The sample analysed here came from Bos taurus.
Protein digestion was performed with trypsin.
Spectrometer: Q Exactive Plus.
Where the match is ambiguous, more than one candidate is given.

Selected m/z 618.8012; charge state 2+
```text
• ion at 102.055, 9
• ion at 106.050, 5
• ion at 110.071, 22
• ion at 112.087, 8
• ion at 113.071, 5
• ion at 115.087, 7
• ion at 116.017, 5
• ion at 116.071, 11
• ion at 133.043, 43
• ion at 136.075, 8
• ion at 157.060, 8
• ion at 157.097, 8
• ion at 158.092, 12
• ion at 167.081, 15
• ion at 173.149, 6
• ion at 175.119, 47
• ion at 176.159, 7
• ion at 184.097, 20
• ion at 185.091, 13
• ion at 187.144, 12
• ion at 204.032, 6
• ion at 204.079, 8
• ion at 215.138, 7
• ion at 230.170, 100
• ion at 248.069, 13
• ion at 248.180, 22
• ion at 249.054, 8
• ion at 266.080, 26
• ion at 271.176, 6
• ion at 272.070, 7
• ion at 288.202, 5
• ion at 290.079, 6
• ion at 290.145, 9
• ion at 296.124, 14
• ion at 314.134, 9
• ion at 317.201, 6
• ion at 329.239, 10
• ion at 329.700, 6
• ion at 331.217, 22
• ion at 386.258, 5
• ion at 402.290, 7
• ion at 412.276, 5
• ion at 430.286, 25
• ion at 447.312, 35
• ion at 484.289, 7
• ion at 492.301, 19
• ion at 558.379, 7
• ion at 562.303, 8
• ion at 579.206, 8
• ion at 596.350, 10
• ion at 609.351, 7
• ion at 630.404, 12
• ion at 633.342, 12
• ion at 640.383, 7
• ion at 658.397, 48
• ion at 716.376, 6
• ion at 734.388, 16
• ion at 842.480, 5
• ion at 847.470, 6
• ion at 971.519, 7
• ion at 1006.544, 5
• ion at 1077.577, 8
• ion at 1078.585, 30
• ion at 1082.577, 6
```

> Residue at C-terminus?
Serine, symbol S.

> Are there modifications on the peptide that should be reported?
Yes. Modification entry: a TMT 6/10/11-plex tag on the N-terminus, succinylation on K3 and carbamidomethylation on C7.

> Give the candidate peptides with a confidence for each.
(+229.16)-TVK(+100.02)PSEC(+57.02)S
Conf.: good

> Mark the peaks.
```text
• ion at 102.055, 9 imm. E
• ion at 106.050, 5 y1
• ion at 110.071, 22 ?
• ion at 112.087, 8 ?
• ion at 113.071, 5 ?
• ion at 115.087, 7 ?
• ion at 116.017, 5 ?
• ion at 116.071, 11 ?
• ion at 133.043, 43 imm. C(cam)
• ion at 136.075, 8 ?
• ion at 157.060, 8 ?
• ion at 157.097, 8 ?
• ion at 158.092, 12 ?
• ion at 167.081, 15 ?
• ion at 173.149, 6 ?
• ion at 175.119, 47 ?
• ion at 176.159, 7 ?
• ion at 184.097, 20 ?
• ion at 185.091, 13 ?
• ion at 187.144, 12 ?
• ion at 204.032, 6 ?
• ion at 204.079, 8 ?
• ion at 215.138, 7 ?
• ion at 230.170, 100 intact tag
• ion at 248.069, 13 y2-H2O
• ion at 248.180, 22 ?
• ion at 249.054, 8 ?
• ion at 266.080, 26 y2
• ion at 271.176, 6 ?
• ion at 272.070, 7 ?
• ion at 288.202, 5 ?
• ion at 290.079, 6 ?
• ion at 290.145, 9 ?
• ion at 296.124, 14 internal PSE-H2O
• ion at 314.134, 9 internal PSE
• ion at 317.201, 6 ?
• ion at 329.239, 10 ?
• ion at 329.700, 6 ?
• ion at 331.217, 22 b1
• ion at 386.258, 5 ?
• ion at 402.290, 7 a2
• ion at 412.276, 5 b2-H2O
• ion at 430.286, 25 b2
• ion at 447.312, 35 ?
• ion at 484.289, 7 ?
• ion at 492.301, 19 ?
• ion at 558.379, 7 ?
• ion at 562.303, 8 ?
• ion at 579.206, 8 y5
• ion at 596.350, 10 ?
• ion at 609.351, 7 ?
• ion at 630.404, 12 a3
• ion at 633.342, 12 ?
• ion at 640.383, 7 b3-H2O
• ion at 658.397, 48 b3
• ion at 716.376, 6 ?
• ion at 734.388, 16 ?
• ion at 842.480, 5 b5
• ion at 847.470, 6 ?
• ion at 971.519, 7 b6
• ion at 1006.544, 5 ?
• ion at 1077.577, 8 ?
• ion at 1078.585, 30 ?
• ion at 1082.577, 6 ?
```

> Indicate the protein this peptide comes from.
Ig-like domain-containing protein (A5PK72), residues 229 to 236; number of other genes with the same peptide: 6.

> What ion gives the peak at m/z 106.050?
That peak, m/z 106.050, is y1: the last residue (S), charge 1+.

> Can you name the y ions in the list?
y1, y2 and y5.

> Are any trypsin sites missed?
None.